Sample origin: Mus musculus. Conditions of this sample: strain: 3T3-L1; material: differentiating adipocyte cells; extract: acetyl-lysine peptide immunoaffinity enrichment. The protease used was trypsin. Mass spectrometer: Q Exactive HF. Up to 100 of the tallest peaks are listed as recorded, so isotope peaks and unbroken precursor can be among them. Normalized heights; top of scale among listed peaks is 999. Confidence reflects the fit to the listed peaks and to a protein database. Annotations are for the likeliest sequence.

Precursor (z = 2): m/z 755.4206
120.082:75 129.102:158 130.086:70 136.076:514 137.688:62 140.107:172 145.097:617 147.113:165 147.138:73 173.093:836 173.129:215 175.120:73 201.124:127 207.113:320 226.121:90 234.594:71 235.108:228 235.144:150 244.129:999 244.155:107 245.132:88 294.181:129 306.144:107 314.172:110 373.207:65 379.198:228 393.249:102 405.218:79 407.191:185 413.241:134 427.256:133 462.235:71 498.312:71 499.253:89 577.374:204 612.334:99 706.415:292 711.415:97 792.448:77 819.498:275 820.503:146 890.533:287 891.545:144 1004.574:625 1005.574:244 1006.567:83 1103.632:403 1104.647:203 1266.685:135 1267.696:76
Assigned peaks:
147.113 y_1
294.181 y_2
393.249 y_3
577.374 y_4
706.415 y_5
819.498 y_6
890.533 y_7
1004.574 y_8
1103.632 y_9
173.093 b_2
244.129 b_3
407.191 b_4
129.102 y_1-H2O
130.086 y_1-NH3
226.121 b_3-H2O
145.097 a_2
379.198 a_4
207.113 int AY-CO
235.108 int AY
306.144 int AAY
314.172 int EK[+56.0262]
413.241 int EK[+56.0262]V
427.256 int IEK[+56.0262]
120.082 F immonium
136.076 Y immonium
245.132 b_3 13C
820.503 y_6 13C
1005.574 y_8 13C
Match: TAAYVNAIEK[+56.0262]VFK
ID confidence: 90%
Chemical formula: C71H112N16O20; Monoisotopic mass: 1508.8239 Da; Intensity explained: 77%; Bond coverage: 11 of 12; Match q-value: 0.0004; Precursor neutral mass: 1508.827 Da